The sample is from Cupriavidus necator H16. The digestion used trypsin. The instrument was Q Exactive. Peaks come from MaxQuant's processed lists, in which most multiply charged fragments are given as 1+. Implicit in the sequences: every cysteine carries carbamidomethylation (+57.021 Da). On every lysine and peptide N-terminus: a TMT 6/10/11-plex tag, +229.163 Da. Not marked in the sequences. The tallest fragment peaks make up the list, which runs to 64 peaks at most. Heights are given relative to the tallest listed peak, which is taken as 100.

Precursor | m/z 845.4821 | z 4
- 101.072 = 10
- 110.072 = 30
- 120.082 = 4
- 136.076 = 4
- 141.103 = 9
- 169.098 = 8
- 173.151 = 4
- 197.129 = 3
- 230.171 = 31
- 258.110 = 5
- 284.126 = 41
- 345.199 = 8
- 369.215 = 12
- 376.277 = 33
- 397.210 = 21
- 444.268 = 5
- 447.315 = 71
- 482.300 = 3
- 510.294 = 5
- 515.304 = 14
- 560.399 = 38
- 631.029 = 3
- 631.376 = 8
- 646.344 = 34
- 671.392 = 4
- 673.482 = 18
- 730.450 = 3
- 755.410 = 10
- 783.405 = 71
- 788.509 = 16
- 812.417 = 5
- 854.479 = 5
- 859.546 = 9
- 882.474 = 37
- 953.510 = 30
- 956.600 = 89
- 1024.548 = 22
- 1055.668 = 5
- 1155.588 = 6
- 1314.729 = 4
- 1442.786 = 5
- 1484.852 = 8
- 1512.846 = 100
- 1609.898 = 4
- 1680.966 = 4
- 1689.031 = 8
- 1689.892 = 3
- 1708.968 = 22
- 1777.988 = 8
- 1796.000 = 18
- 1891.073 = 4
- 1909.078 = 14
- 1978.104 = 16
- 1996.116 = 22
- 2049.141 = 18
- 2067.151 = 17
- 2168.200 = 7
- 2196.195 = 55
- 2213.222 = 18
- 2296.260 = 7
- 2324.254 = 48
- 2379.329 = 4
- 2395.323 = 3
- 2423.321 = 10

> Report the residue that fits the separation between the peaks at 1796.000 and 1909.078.
Measured gap 113.078 versus residue mass 113.084: a match to leucine or isoleucine (L/I).

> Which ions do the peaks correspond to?
376.277	y1 +K
447.315	y2 +A
560.399	y3 +I
673.482	y4 +L
788.509	y5 +D
859.546	y6 +A
956.600	y7 +P
1055.668	y8 +V
345.199	b1 +D
444.268	b2 +V
515.304	b3 +A
646.344	b4 +M
783.405	b5 +H
882.474	b6 +V
953.510	b7 +A
1024.548	b8 +A
1155.588	b9 +M
1512.846	b10 +K
1609.898	b11 +P
1708.968	b12 +V
1796.000	b13 +S
1909.078	b14 +L
1996.116	b15 +S
2067.151	b16 +A
2196.195	b17 +E
2324.254	b18 +Q
2423.321	b19 +V
1777.988	b13-18
1891.073	b14-18
1978.104	b15-18
2049.141	b16-18
755.410	a5
854.479	a6
1484.852	a10
1680.966	a12
2168.200	a17
2296.260	a18
2395.323	a19
141.103	int. PA-28
169.098	int. PA
197.129	int. PV
258.110	int. EQ
284.126	int. PAD
397.210	int. PADL
510.294	int. PADLI
101.072	imm(Q)
110.072	imm(H)
230.171	intact tag

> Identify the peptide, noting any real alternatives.
DVAMHVAAMKPVSLSAEQVPADLIAK
Confidence in the match: near certain